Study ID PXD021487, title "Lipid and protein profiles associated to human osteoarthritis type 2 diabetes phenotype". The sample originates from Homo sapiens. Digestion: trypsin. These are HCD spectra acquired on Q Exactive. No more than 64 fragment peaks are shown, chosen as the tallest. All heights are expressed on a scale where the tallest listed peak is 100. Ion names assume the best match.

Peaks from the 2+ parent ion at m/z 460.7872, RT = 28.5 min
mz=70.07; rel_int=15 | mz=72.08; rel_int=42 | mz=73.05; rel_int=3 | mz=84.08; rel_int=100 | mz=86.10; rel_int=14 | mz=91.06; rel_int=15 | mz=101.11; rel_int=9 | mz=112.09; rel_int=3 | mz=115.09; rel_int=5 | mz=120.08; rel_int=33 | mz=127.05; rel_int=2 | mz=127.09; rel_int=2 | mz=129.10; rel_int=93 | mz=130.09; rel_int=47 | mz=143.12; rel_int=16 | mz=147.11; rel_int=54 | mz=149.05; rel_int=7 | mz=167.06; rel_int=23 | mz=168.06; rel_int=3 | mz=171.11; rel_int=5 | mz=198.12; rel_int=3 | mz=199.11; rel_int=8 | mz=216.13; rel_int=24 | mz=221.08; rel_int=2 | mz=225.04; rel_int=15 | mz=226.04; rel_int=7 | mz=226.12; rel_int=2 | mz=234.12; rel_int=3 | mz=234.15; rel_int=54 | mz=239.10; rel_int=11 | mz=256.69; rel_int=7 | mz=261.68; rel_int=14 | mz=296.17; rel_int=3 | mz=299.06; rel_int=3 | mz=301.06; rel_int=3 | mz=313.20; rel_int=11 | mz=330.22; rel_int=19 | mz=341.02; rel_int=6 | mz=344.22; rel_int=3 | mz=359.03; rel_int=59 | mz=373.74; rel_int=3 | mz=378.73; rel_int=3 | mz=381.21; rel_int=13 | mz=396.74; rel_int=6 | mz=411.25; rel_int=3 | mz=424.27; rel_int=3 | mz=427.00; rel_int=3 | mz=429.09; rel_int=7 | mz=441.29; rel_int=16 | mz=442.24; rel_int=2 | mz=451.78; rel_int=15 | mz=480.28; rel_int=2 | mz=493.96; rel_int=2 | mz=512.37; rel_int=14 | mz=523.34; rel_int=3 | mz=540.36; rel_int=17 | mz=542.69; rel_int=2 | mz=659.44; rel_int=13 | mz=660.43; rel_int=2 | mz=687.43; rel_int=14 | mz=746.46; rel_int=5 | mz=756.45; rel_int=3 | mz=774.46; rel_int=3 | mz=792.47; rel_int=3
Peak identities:
147.11: y1
234.15: y2
381.21: y3
480.28: y4
411.25: y7++
313.20: b3
441.29: b4
540.36: b5
687.43: b6
344.22: b6++
774.46: b7
130.09: y1-NH3
216.13: y2-H2O
746.46: y6-H2O
373.74: y6-H2O++
296.17: b3-NH3
424.27: b4-NH3
523.34: b5-NH3
261.68: b5-H2O++
756.45: b7-H2O
378.73: b7-H2O++
129.10: a2
512.37: a5
451.78: prec-H2O++
72.08: imm V
84.08: imm K-NH3
101.11: imm K
112.09: imm R-NH3
120.08: imm F
Suggested sequence: VGRKVFSK
Certainty: 99%
Next best: nothing close
Formula: C42H73N13O10; Calculated monoisotopic mass: 919.5603 Da; Matched intensity: 67%; Bonds covered: 6 of 7; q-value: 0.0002; Source protein: Fibromodulin (FMOD, Q06828); Location: 146-153; Stretches of unproven order: G2-R3